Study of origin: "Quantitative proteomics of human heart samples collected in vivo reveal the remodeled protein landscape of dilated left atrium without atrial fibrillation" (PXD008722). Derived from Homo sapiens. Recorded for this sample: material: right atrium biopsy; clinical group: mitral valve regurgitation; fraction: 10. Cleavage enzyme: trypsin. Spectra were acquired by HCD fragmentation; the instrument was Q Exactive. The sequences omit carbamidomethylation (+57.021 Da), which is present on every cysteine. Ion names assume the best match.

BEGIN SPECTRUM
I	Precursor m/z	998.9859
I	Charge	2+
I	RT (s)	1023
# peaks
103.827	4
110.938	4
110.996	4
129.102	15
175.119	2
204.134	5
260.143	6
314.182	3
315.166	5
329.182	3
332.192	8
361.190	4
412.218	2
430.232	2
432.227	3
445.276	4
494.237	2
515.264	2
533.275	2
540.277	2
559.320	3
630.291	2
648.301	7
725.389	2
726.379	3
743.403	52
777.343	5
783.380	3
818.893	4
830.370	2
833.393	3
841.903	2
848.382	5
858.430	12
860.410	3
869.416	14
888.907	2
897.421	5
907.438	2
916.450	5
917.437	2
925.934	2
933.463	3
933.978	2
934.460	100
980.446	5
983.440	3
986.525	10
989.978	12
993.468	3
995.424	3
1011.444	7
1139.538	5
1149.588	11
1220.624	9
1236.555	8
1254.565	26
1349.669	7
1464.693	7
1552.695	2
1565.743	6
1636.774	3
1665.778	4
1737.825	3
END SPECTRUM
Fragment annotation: [(204.134, "y2 +GK"), (332.192, "y3 +Q"), (445.276, "y4 +L"), (559.320, "y5 +N"), (743.403, "y7 +PS"), (858.430, "y8 +D"), (986.525, "y9 +K"), (1149.588, "y10 +Y"), (1220.624, "y11 +A"), (1349.669, "y12 +E"), (1464.693, "y13 +D"), (1565.743, "y14 +T"), (783.380, "y14++"), (1636.774, "y15 +A"), (818.893, "y15++"), (1737.825, "y16 +T"), (869.416, "y16++"), (933.463, "y17++ +K"), (260.143, "b2 +MK"), (361.190, "b3 +T"), (432.227, "b4 +A"), (533.275, "b5 +T"), (648.301, "b6 +D"), (777.343, "b7 +E"), (848.382, "b8 +A"), (1011.444, "b9 +Y"), (1139.538, "b10 +K"), (1254.565, "b11 +D"), (1552.695, "b14 +PSN"), (1665.778, "b15 +L"), (833.393, "b15++"), (897.421, "b16++ +Q"), (925.934, "b17++ +G"), (129.102, "y1-H2O"), (314.182, "y3-H2O"), (315.166, "y3-NH3"), (725.389, "y7-H2O"), (726.379, "y7-NH3"), (860.410, "y16-H2O++"), (515.264, "b5-H2O"), (630.291, "b6-H2O"), (830.370, "b8-H2O"), (1236.555, "b11-H2O"), (888.907, "b16-NH3++"), (989.978, "prec-H2O++"), (412.218, "internal PSNL"), (540.277, "internal PSNLQ")]
Proposed sequence: MKTATDEAYKDPSNLQGK
Estimated confidence: 0.99
Elemental formula: C84H137N23O31S
Monoisotopic mass: 1995.9572 Da
Precursor mass error: +0.0 ppm
Matched intensity: 68%
Backbone bonds with an ion: 16 of 17
Source protein: Spectrin alpha chain, non-erythrocytic 1 (SPTAN1, Q13813)
Residues: 593-610
Taxon: Homo sapiens
Residues whose order the peaks leave open: P12-S13